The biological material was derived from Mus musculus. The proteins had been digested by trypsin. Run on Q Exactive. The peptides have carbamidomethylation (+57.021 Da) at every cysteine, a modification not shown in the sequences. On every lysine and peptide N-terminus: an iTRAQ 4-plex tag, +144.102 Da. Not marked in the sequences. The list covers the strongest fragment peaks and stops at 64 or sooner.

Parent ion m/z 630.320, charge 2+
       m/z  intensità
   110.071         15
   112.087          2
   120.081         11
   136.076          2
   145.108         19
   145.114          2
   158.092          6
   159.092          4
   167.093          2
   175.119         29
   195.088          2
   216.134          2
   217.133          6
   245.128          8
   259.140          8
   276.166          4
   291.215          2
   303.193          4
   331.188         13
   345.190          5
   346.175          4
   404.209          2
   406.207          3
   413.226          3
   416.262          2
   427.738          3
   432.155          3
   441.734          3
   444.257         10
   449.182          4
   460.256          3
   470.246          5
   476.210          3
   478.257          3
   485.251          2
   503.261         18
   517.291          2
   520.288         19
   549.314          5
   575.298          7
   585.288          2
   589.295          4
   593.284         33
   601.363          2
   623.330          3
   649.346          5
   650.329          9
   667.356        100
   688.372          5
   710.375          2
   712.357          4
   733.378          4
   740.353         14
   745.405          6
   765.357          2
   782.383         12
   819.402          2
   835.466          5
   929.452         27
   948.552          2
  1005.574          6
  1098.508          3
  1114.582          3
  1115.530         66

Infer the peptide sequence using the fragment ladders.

For precursor m/z 630.320 and charge 2+: neutral mass 1258.625 Da.

y-ion series, C-terminus onward, starting at 19.018 (water plus a proton):
y1 175.119: +156.101 = R
y2 276.166: +101.047 = T
y4 520.288: +244.122 = a mass that would fit F + P, or L/I + M
y5 667.356: +147.068 = F
y6 782.383: +115.027 = D
y7 929.452: +147.069 = F
The gap from the last y ion to the whole peptide (MH+) is 330.18, which corresponds to W with the terminal +144.10

We read the b series from the N-terminus, starting from a proton (1.007):
b1 331.188: +330.181 = W with the terminal +144.10
b2 478.257: +147.069 = F
b3 593.284: +115.027 = D
b4 740.353: +147.069 = F

Together the steps give WFDF[gap 244.122]TR, with each open stretch written as its mass.

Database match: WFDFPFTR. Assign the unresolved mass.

PF weighs 244.121, for the gap of 244.122.
The whole peptide comes to 1258.626 Da, against 1258.625 measured.

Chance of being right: 0.99
Identified fragments:
667.356 → y(5)+
593.284 → b(3)+
175.119 → y(1)+
929.452 → y(7)+
520.288 → y(4)+
145.108 → whole tag
503.261 → y(4)-NH3+
740.353 → b(4)+
331.188 → b(1)+
782.383 → y(6)+
120.081 → immonium F
650.329 → y(5)-NH3+
259.140 → y(2)-NH3+
245.128 → int(FP)
158.092 → y(1)-NH3+
217.133 → int(FP-CO)
649.346 → y(5)-H2O+
712.357 → a(4)+
303.193 → a(1)+
276.166 → y(2)+
346.175 → int(PFT)
159.092 → immonium W
406.207 → y(3)-NH3+
478.257 → b(2)+
819.402 → b(5)-H2O+
765.357 → y(6)-NH3+
112.087 → immonium R-NH3